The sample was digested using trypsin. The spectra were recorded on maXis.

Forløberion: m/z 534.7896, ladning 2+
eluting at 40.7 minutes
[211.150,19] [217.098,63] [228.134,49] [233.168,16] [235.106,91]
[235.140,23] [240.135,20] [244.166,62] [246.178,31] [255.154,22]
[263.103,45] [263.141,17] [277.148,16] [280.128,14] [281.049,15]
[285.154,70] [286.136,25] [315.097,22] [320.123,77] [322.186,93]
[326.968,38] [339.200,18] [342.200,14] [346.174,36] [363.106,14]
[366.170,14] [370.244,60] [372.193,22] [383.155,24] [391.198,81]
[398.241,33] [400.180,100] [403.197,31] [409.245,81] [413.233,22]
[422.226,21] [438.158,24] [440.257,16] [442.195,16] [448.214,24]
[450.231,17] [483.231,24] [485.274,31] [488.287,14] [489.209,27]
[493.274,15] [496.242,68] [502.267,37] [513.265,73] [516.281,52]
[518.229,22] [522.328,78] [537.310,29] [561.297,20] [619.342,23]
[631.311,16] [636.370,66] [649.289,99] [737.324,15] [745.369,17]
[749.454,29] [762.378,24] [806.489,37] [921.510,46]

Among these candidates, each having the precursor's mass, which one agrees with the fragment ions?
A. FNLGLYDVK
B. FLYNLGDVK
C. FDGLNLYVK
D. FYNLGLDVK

Answer: C
Counting the matched b and y ions gives 2 for A, 2 for B, 9 for C and 2 for D.

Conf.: firm
Explained peaks: 235.106 is a2; 246.178 is y2; 263.103 is b2; 285.154 is GLN internal; 320.123 is b3; 391.198 is NLY internal; 398.241 is GLNL internal; 400.180 is DGLN internal; 409.245 is y3; 522.328 is y4; 619.342 is y5-NH3; 636.370 is y5; 749.454 is y6; 806.489 is y7; 921.510 is y8